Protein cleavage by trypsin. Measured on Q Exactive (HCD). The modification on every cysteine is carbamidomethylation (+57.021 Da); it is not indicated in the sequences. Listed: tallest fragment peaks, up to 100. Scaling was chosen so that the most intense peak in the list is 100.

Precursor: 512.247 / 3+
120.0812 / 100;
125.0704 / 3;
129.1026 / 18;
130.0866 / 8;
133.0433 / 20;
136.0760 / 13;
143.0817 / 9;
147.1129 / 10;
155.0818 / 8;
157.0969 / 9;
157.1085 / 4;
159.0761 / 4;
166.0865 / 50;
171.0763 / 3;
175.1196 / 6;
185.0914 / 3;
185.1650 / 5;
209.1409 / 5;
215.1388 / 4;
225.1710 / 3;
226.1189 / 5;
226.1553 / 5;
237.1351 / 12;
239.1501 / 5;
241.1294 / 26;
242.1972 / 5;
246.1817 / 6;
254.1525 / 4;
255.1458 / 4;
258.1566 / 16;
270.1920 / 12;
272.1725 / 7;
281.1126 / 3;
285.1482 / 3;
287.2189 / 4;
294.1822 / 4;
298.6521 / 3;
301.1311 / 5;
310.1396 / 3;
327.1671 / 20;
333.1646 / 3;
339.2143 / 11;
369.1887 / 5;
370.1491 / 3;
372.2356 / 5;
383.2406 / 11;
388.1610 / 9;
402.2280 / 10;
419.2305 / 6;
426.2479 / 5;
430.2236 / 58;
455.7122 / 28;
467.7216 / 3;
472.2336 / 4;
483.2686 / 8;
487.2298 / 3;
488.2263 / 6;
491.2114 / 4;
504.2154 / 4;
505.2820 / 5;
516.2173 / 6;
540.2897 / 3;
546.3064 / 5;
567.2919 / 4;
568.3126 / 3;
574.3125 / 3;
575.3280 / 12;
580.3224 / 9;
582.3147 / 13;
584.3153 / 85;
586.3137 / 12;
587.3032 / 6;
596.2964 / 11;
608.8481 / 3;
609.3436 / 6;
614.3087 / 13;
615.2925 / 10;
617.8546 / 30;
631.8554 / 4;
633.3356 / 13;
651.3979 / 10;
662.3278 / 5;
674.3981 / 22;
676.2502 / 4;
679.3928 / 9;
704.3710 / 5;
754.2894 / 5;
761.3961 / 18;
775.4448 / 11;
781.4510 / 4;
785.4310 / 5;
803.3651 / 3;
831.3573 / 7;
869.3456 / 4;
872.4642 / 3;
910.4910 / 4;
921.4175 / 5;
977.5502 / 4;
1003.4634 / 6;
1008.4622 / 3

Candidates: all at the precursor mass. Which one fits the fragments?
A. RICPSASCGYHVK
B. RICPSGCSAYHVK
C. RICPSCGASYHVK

C. b and y ions matched: 9 for A, 11 for B and 13 for C.

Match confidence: near certain, 99%
Peak identities: y1-H2O = 129.1026, y1-NH3 = 130.0866, C(cam) immonium = 133.0433, Y immonium = 136.0760, y1 = 147.1129, a2 = 242.1972, y2 = 246.1817, b2 = 270.1920, b5-H2O++ = 298.6521, internal SYH-H2O = 370.1491, y3 = 383.2406, internal SYH = 388.1610, a3 = 402.2280, b3 = 430.2236, internal SYHV = 487.2298, y4 = 546.3064, a5 = 586.3137, b5-H2O = 596.2964, b5 = 614.3087, y5 = 633.3356, y6 = 704.3710, y7 = 761.3961, a7 = 803.3651, b7 = 831.3573, y8 = 921.4175, y9 = 1008.4622